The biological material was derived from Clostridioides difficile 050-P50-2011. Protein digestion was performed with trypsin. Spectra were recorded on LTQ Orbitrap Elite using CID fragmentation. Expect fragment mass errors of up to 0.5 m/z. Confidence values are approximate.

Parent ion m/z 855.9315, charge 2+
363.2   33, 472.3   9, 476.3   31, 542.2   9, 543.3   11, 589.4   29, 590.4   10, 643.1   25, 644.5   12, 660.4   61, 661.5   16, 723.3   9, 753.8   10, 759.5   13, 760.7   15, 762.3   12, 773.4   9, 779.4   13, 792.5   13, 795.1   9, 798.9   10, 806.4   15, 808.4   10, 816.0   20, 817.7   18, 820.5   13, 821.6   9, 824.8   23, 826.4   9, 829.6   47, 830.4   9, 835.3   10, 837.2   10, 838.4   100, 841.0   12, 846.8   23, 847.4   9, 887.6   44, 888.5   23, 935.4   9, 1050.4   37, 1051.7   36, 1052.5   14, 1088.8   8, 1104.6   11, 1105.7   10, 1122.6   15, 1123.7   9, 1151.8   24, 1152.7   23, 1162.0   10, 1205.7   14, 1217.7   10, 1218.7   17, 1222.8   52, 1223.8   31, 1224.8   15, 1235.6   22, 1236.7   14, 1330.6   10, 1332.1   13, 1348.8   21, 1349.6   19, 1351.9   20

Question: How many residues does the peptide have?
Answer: 16 residues.

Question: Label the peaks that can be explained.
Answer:
y3: 363.2
y4: 476.3
y5: 589.4
y6: 660.4
y7: 759.5
y8: 887.6
y9: 1050.4
y10: 1151.8
y11: 1222.8
y12: 1351.9
b10: 1051.7
b11: 1122.6
b12: 1235.6
b13: 1348.8
y11-NH3: 1205.7
b5-NH3: 472.3
b6-H2O: 542.2
b6-NH3: 543.3
b7-NH3: 644.5
b8-H2O: 806.4
b9-NH3: 935.4
b11-H2O: 1104.6
b12-H2O: 1217.7
b12-NH3: 1218.7
y5 iso1: 590.4
y8 iso1: 888.5
b11 iso1: 1123.7
y11 iso1: 1223.8
b12 iso1: 1236.7

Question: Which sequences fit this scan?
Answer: {"GNTSEATYQVAILSEK": "99%"}

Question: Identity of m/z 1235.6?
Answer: m/z 1235.6: b12, the first 12 residues (GNTSEATYQVAI), charge 1+.

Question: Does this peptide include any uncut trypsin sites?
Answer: Missed cleavages: none.